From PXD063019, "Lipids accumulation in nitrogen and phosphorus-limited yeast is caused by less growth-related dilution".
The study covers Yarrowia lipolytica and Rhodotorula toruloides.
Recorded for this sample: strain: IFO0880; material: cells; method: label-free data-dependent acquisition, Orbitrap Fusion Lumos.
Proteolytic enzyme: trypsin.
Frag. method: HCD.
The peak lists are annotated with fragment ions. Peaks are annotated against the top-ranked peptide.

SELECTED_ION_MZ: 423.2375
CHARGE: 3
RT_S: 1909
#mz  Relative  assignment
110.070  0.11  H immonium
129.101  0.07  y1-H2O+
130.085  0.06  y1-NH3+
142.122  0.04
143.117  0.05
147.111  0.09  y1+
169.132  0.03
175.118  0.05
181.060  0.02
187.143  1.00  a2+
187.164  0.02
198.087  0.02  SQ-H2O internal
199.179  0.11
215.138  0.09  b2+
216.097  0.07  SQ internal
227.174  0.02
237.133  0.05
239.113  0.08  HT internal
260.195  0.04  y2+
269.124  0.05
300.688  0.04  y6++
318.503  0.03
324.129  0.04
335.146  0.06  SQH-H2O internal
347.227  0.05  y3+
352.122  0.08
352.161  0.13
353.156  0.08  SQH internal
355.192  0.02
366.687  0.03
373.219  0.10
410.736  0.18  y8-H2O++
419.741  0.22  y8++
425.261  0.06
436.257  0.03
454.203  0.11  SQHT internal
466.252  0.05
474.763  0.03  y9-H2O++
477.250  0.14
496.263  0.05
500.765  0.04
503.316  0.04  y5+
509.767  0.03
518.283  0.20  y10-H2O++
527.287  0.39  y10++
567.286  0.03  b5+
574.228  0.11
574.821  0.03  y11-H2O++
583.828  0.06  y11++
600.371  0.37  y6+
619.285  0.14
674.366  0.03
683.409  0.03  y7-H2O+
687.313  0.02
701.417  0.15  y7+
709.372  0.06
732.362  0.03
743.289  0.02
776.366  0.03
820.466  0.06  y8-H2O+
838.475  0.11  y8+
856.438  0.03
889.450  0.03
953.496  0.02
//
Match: TISQHTPGVSLK - near certain
Modified residues: none; Matched intensity: 68%; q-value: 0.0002
Further peaks fit a co-eluting peptide: ANGAPFNVHSPR (3+, m/z 422.88): y1+ 175.118; y4+ 496.263; y6+ 709.372; y7+ 856.438; y8+ 953.496